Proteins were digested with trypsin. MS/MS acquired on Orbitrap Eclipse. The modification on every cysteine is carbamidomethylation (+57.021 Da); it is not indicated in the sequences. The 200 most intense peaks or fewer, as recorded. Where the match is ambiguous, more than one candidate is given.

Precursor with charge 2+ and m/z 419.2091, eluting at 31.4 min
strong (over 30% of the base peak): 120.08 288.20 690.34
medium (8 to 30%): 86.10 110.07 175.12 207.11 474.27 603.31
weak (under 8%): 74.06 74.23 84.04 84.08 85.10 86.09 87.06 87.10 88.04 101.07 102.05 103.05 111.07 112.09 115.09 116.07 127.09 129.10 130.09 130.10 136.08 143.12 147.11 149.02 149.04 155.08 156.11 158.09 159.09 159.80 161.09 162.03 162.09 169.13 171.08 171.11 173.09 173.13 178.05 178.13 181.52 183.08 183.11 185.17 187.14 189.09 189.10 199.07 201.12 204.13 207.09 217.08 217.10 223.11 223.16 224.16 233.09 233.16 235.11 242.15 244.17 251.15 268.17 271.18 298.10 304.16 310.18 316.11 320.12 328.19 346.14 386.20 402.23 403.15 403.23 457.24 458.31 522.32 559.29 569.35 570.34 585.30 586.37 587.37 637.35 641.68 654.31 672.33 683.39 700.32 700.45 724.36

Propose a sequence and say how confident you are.
1. FSEADLR [99%]

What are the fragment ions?
84.04	imm. E-H2O
86.10	imm. L/I
87.10	imm. L/I 13C
88.04	imm. D
102.05	imm. E
112.09	imm. R-NH3
120.08	imm. F
158.09	y1-NH3+
175.12	y1+
189.09	internal SE-CO
199.07	internal SE-H2O
207.11	a2+
217.08	internal SE
217.10	b2-H2O+
235.11	b2+
271.18	y2-NH3+
288.20	y2+
298.10	internal EAD-H2O
316.11	internal EAD
346.14	b3-H2O+
386.20	y3-NH3+
403.15	internal SEAD
403.23	y3+
457.24	y4-NH3+
474.27	y4+
585.30	y5-H2O+
603.31	y5+
672.33	y6-H2O+
690.34	y6+